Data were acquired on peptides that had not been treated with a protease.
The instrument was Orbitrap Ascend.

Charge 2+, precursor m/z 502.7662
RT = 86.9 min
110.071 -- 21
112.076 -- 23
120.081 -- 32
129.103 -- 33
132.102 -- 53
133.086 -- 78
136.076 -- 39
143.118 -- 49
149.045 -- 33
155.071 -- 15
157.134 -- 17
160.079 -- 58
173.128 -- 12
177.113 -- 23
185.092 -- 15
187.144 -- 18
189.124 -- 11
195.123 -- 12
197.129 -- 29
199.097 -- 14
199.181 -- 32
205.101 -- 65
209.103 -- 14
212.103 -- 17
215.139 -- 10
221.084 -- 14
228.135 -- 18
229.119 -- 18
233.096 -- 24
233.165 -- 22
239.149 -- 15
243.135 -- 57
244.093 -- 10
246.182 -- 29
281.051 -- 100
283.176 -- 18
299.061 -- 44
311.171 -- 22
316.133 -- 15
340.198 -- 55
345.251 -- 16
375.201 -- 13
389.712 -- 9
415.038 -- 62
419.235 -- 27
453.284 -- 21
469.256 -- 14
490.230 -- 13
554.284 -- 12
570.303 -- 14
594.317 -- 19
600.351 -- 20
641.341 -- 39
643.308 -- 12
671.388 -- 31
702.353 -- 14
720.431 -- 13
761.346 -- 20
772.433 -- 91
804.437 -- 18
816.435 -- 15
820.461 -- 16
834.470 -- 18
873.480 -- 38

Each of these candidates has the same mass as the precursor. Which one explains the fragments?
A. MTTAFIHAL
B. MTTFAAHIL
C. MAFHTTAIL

(A)
Matched ions (b and y): 8 for A, 6 for B and 2 for C.

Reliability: confident, 99%
Fragment ions: 772.43 = y7, 205.10 = a2, 340.20 = y3, 132.10 = y1, 873.48 = y8, 120.08 = F immonium, 671.39 = y6, 233.10 = b2, 110.07 = H immonium, 453.28 = y4, 600.35 = y5, 316.13 = b3-H2O, 469.26 = internal AFIH